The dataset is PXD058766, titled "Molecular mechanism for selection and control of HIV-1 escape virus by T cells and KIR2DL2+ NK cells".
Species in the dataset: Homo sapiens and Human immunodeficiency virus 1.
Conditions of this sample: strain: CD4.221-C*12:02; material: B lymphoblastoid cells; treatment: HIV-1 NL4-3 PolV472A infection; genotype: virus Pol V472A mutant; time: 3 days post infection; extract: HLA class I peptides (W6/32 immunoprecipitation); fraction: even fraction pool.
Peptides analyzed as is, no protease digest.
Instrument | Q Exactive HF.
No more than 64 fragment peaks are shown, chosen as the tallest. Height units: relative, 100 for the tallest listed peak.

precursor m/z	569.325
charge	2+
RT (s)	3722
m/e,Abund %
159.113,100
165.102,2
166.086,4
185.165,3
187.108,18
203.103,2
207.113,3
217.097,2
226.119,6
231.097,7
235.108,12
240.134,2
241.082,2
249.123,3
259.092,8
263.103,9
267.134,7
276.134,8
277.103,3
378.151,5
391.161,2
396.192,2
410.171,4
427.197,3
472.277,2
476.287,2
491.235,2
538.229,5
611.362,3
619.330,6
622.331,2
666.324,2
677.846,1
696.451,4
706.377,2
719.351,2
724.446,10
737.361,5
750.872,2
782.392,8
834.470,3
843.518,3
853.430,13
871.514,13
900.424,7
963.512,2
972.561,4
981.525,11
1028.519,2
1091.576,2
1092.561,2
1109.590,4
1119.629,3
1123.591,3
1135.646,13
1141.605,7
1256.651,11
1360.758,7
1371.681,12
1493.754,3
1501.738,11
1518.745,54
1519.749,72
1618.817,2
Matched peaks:
ion	m/z
y1	166.086
y2	267.134
b5	611.362
b6	724.446
b7	871.514
b8	972.561
y2-H2O	249.123
y3-H2O	396.192
a2	185.165
a6	696.451
a7	843.518
Sequence: VIRNQIFTF - probable, 90%
Modifications: none
Elemental formula: C54H84N14O13
Calculated monoisotopic mass: 1136.6342 Da
Matched intensity: 10%
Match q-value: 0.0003
Order not fixed by the main ion series: V1-Q5
Looks chimeric with: SVFDFQKAYKLTEE/3 at m/z 568.95, with b2 187.108, y2 277.103, y3 378.151, y4 491.235, y5 619.330, y6 782.392, y7 853.430, y8 981.525, y9 1109.590, y10 1256.651, y11 1371.681, y12 1518.745